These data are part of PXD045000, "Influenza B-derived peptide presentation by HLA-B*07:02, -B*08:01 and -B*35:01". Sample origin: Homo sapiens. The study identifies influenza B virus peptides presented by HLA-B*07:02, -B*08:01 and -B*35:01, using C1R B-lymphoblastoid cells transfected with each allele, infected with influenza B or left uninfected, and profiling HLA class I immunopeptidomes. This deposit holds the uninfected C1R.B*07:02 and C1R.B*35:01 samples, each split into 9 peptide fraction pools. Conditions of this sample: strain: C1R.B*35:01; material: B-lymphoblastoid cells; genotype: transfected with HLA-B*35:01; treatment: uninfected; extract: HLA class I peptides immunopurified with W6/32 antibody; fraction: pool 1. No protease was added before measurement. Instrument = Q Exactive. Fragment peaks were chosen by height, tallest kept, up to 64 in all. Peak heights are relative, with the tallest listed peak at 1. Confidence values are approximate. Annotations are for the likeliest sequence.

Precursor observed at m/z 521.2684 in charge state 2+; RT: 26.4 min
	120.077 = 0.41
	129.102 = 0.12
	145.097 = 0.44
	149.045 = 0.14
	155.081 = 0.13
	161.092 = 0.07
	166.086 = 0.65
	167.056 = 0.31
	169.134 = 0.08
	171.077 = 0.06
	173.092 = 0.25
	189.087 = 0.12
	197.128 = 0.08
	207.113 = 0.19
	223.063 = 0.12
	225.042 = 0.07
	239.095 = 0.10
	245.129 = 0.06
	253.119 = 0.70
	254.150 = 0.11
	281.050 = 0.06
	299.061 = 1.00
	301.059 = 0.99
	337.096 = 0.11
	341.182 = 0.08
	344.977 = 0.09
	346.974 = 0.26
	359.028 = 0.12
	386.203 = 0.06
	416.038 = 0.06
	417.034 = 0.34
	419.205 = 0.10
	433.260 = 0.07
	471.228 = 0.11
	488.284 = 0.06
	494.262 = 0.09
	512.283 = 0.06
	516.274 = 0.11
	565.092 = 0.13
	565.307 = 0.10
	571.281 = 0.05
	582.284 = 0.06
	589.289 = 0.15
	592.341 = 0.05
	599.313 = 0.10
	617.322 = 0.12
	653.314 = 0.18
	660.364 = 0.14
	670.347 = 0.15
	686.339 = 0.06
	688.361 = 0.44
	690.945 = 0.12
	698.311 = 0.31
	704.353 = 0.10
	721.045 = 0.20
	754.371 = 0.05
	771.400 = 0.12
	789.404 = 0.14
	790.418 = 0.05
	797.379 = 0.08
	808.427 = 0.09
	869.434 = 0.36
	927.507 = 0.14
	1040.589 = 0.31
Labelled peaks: a2 = 145.097, b2-H2O = 155.081, y1 = 166.086, b2 = 173.092, y2 = 253.119, b8-H2O++ = 386.203, b6-H2O = 571.281, b6 = 589.289, a7 = 660.364, b7-H2O = 670.347, b7 = 688.361, b8-H2O = 771.400, b8 = 789.404, y8 = 869.434
Top candidate: TASKSNVTSF
Confidence in the match: very high
Mods: none
Formula: C44H72N12O17
Monoisotopic mass: 1040.5138 Da
Share of listed intensity explained: 32%
Cleavages seen: 5 of 9
Organism: Homo sapiens
Neutral mass: 1040.522 Da
Order taken from the database: T1-A2, S3-N6